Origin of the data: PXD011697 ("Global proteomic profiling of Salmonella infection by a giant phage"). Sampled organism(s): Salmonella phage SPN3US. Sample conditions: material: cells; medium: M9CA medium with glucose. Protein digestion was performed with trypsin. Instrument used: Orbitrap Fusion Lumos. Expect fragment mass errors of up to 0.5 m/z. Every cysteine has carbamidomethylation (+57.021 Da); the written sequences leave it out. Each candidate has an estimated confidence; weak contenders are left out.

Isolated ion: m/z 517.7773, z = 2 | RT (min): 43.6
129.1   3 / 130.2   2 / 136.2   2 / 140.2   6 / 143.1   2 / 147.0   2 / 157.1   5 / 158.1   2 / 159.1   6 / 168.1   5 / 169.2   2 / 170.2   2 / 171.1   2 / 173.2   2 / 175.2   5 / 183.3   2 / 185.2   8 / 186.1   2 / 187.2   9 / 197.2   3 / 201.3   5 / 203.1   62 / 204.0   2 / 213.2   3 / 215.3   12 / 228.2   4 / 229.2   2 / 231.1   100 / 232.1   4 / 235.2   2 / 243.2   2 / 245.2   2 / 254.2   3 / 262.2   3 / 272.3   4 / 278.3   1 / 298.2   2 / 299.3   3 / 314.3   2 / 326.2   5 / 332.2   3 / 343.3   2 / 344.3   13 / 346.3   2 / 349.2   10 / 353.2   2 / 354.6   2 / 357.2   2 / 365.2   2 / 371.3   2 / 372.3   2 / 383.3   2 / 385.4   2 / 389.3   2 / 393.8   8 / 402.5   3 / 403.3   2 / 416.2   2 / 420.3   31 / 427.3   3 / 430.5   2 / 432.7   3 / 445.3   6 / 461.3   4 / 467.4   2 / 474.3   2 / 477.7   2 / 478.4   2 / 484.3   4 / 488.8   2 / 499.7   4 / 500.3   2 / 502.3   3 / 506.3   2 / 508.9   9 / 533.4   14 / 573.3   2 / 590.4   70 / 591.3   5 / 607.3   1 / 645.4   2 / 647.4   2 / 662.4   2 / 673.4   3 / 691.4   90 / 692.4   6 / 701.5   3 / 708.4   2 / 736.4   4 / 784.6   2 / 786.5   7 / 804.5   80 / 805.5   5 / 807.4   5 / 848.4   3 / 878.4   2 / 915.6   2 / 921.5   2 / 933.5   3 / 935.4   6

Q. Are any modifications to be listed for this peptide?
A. None to report.

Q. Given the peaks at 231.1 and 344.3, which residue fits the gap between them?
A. A gap of 113.2 fits leucine or isoleucine (L/I), residue mass 113.1.

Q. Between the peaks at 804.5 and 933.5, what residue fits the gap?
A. The two peaks differ by 129.0; this matches glutamate (E), residue mass 129.0.

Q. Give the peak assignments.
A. 175.2 -> y(1) +R, 262.2 -> y(2) +S, 349.2 -> y(3) +S, 420.3 -> y(4) +A, 533.4 -> y(5) +I, 590.4 -> y(6) +G, 691.4 -> y(7) +T, 804.5 -> y(8) +L, 933.5 -> y(9) +E, 231.1 -> b(2) +TE, 344.3 -> b(3) +L, 445.3 -> b(4) +T, 502.3 -> b(5) +G, 157.1 -> y(1)-H2O, 332.2 -> y(3)-NH3, 673.4 -> y(7)-H2O, 786.5 -> y(8)-H2O, 393.8 -> y(8)-H2O^2+, 213.2 -> b(2)-H2O, 326.2 -> b(3)-H2O, 427.3 -> b(4)-H2O, 484.3 -> b(5)-H2O, 203.1 -> a(2), 508.9 -> parent-H2O^2+, 591.3 -> y(6) 13C, 692.4 -> y(7) 13C, 805.5 -> y(8) 13C

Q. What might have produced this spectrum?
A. {"TELTGIASSR": "99%"}

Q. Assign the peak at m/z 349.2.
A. Ion: y(3). m/z: 349.2. Corresponds to the last 3 residues (SSR), charge 1+.

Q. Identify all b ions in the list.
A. b2, b3, b4 and b5.